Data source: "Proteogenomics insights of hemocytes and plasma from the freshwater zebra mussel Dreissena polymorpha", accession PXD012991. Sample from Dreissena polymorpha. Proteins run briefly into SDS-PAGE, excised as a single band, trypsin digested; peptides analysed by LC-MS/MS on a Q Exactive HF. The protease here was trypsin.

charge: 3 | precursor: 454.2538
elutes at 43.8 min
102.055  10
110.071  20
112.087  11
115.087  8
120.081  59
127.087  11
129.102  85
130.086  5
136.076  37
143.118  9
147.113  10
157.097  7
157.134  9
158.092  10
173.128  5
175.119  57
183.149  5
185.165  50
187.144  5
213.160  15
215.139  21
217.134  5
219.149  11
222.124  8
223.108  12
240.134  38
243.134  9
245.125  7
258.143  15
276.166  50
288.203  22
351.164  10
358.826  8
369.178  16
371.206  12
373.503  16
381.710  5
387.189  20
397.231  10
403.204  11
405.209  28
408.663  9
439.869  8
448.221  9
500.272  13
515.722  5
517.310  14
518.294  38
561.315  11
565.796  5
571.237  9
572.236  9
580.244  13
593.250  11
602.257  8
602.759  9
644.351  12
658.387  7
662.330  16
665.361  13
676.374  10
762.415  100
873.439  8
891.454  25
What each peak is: y1 +R (175.119), y2 +T (276.166), y3 +E (405.209), y4 +L (518.294), y5 +F (665.361), y6 +P (762.415), y6^2+ (381.710), y7 +E (891.454), b2 +VL (213.160), y1-17 (158.092), y7-18 (873.439), y9-18^2+ (565.796), a2 (185.165), int LE-28 (215.139), int EK-18 (240.134), int LE (243.134), int EK (258.143), int EKE-18 (369.178), int EKE (387.189), int LEKE (500.272), immonium E (102.055), immonium R-17 (112.087), immonium F (120.081)
Best hit: VLEKEPFLETR [99%]
PTMs: none; Intensity explained: 55%; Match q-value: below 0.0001; Observed mass: 1359.740 Da; Residues the ladder does not order: V1-L2, E3-K4